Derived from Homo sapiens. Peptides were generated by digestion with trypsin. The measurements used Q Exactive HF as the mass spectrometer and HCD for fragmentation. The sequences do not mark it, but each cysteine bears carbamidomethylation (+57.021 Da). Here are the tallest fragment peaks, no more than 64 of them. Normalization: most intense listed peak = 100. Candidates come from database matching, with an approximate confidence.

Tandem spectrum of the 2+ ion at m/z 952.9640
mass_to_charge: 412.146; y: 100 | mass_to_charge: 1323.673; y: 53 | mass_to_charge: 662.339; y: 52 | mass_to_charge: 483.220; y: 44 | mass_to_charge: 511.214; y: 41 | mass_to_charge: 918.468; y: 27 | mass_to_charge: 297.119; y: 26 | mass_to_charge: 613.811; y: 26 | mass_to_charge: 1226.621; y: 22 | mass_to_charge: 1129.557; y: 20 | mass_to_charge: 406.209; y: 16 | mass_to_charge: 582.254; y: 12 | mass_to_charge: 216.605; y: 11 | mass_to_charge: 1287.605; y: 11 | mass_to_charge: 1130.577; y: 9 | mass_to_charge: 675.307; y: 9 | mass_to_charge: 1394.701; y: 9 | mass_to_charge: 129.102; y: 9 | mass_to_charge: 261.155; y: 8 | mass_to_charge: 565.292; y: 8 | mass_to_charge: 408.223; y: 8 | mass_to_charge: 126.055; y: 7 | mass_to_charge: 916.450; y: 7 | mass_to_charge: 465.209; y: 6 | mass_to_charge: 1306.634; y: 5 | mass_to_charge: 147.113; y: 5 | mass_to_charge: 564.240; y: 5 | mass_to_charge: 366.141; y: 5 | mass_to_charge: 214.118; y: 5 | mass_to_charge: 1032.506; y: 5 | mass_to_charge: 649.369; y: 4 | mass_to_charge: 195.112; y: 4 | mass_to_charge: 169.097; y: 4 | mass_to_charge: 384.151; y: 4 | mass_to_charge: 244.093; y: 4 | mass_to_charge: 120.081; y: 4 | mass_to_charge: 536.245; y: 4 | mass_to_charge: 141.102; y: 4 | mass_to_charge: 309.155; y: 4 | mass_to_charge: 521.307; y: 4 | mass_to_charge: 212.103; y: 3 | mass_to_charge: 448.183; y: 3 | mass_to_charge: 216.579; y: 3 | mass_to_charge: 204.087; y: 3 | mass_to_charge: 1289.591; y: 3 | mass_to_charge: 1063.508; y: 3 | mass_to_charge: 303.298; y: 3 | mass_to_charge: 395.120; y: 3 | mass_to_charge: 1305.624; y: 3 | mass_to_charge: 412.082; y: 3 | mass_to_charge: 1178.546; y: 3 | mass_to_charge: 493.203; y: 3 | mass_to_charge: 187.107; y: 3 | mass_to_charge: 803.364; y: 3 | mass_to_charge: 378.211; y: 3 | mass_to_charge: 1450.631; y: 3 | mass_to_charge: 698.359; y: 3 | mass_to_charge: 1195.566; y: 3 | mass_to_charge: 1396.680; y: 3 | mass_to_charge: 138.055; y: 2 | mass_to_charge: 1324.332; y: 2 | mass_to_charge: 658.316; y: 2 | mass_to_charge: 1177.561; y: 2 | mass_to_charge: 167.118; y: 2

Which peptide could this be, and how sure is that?
[Gln->pyro-Glu]-QGQDVAPPPNPGDQIFNK, probability 0.99

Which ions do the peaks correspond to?
147.113: y1; 261.155: y2; 408.223: y3; 521.307: y4; 649.369: y5; 918.468: y8; 1032.506: y9; 1129.557: y10; 565.292: y10++; 1226.621: y11; 613.811: y11++; 1323.673: y12; 662.339: y12++; 1394.701: y13; 297.119: b3; 412.146: b4; 511.214: b5; 582.254: b6; 129.102: y1-H2O; 1306.634: y12-NH3; 395.120: b4-NH3; 493.203: b5-H2O; 564.240: b6-H2O; 384.151: a4; 483.220: a5; 141.102: int. AP-CO; 167.118: int. PP-CO; 169.097: int. AP; 195.112: int. PP; 212.103: int. PN; 244.093: int. QD; 309.155: int. PPN; 406.209: int. PPPN; 658.316: int. PGDQIF; 120.081: imm. F

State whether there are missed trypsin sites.
Missed sites: 0.